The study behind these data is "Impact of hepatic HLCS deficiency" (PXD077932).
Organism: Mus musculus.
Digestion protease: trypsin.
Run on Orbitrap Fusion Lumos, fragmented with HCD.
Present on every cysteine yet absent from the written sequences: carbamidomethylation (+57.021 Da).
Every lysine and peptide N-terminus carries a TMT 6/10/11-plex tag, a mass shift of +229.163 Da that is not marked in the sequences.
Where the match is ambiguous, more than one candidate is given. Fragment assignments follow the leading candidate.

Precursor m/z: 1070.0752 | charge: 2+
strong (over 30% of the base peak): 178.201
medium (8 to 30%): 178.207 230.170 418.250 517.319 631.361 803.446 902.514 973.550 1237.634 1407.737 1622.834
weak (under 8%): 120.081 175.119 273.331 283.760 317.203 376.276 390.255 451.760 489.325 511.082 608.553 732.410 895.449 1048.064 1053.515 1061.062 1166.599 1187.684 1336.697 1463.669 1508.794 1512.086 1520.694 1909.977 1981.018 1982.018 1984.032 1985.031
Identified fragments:
175.12 y1
1053.52 y9
1166.60 y10
1237.63 y11
1336.70 y12
1407.74 y13
1508.79 y14
1622.83 y15
317.20 b1
418.25 b2
517.32 b3
631.36 b4
732.41 b5
803.45 b6
902.51 b7
973.55 b8
1187.68 b10
390.26 a2
489.33 a3
1061.06 precursor-H2O²⁺
120.08 immonium F
230.17 whole tag
Likeliest peptide: STVNTAVALTLACFGTQR
Estimated probability: 99%
Error: +0.1 ppm
Matched intensity: 49%
Protein match: Arginase-1 (Arg1, Q61176)
Position in protein: 291-308
Organism: Mus musculus
Measured neutral mass: 2138.136 Da
Order not shown by the fragments: L11-Q17